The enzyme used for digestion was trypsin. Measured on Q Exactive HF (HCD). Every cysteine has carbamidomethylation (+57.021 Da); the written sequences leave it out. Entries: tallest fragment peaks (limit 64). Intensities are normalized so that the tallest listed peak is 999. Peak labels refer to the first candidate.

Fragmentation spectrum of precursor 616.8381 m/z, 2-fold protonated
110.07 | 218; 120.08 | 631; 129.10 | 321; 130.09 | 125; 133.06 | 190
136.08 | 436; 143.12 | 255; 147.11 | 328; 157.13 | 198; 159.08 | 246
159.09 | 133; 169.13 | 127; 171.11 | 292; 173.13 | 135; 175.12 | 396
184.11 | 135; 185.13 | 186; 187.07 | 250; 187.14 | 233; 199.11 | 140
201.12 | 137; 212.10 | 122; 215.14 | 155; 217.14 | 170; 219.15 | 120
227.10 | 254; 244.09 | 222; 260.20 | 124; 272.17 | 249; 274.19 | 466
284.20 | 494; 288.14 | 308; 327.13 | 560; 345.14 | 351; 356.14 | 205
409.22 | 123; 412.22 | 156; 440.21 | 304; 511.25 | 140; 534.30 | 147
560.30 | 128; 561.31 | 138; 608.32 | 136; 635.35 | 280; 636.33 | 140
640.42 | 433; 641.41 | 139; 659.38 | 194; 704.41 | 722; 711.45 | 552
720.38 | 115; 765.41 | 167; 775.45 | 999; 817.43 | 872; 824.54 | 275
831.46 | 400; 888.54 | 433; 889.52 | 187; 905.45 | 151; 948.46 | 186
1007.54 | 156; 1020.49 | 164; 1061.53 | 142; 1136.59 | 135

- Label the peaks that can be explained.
  y1 +R 175.12, y4 +IVM[+15.9949] 534.30, y6 +GL 704.41, y7 +A 775.45, y8 +I 888.54, b2 +DA 187.07, b3 +G 244.09, b4 +T 345.14, y6-CH4SO 640.42, y7-CH4SO 711.45, b4-H2O 327.13, b5-H2O 440.21, b6-H2O 511.25, a2 159.08, p-NH3++ 608.32, int(GLI) 284.20

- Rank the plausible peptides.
  DAGTIAGLIVM[+15.9949]R (0.99)

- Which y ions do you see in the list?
  y1, y4, y6, y7 and y8.

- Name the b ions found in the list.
  b2, b3 and b4.

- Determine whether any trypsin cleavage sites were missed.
  There are none.